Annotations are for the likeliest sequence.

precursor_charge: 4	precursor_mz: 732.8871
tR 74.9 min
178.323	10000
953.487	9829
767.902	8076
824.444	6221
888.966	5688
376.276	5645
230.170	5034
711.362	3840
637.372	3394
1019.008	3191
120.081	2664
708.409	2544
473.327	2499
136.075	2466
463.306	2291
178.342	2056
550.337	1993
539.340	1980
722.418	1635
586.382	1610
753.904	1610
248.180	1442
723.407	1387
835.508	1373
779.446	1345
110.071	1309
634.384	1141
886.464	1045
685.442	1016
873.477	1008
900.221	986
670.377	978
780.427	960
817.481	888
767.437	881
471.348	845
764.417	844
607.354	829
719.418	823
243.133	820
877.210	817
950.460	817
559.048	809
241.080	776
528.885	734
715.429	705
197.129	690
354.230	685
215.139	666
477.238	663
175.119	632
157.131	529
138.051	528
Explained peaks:
376.276	y1 +K[+229.1629]
463.306	y2 +S
550.337	y3 +S
637.372	y4 +S
708.409	y5 +A
779.446	y6 +A
711.362	b12^2+
767.902	b13^2+ +L
824.444	b14^2+ +L
888.966	b15^2+ +E
953.487	b16^2+ +E
1019.008	b17^2+ +M
215.139	internal-LE-CO
243.133	internal-LE
230.170	intact tag
Ranking:
- [+229.1629]-C[+57.0215]PARPPPSGSQGLLEEMLAASSSK[+229.1629] - 99%
PTMs: a TMT 6/10/11-plex tag on the N-terminus, carbamidomethylation on C1 and a TMT 6/10/11-plex tag on K24
Calculated mass: 2927.5251 Da
Precursor mass error: -2.0 ppm
Share of listed intensity explained: 53%
Backbone bonds with an ion: 12 of 23
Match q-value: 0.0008
Protein match: 182 kDa tankyrase-1-binding protein (TNKS1BP1, Q9C0C2)
Protein positions: 1443-1466
Neutral mass: 2927.519 Da
Order not shown by the fragments: C1-G12

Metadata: This sample is of Homo sapiens origin. Recorded for this sample: material: cultured cells. The peptides come from proteins digested with trypsin. Instrument: Orbitrap Fusion Lumos, HCD.